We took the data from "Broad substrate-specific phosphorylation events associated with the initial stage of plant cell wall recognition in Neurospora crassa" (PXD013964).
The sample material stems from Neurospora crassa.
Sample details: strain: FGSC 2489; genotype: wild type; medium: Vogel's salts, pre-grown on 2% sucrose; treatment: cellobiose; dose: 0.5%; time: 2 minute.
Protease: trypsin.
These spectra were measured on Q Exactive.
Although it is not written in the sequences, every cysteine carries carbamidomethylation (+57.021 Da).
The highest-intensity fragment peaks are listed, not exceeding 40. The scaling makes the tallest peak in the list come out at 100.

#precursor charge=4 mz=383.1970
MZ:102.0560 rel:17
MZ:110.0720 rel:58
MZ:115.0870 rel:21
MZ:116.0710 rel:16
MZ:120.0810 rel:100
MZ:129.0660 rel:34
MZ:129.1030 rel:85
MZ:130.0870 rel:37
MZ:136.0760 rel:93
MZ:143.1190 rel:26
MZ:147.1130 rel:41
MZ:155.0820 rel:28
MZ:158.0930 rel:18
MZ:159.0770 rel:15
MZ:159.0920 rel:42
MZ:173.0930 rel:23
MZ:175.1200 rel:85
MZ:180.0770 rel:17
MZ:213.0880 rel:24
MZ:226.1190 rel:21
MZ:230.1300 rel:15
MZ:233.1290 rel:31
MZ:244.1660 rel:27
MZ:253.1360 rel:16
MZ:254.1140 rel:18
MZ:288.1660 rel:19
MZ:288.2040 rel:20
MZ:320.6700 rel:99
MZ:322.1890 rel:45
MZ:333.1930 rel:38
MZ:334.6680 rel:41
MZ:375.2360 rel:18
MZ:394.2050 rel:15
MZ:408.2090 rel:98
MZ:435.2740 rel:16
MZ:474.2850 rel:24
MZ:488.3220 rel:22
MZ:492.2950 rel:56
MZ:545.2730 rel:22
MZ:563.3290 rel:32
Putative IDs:
1) RGGHPYFIPCTPK, 0.90
Modified residues: only the fixed ones
Formula: C70H104N20O17S
Mass error: -1.3 ppm
Bonds covered: 5 of 12
Protein match: C-1-tetrahydrofolate synthase, cytoplasmic (NCU03877, V5IKQ3)
Protein positions: 326-338
Measured neutral mass: 1528.759 Da
Residues whose order the peaks leave open: R1-H4, F7-T11
Explained peaks:
imm F	120.0810
b4	408.2090
imm Y	136.0760
y1-18	129.1030
imm H	110.0720
b6^2+	334.6680
y1	147.1130
y1-17	130.0870
y2	244.1660
b5^2+	253.1360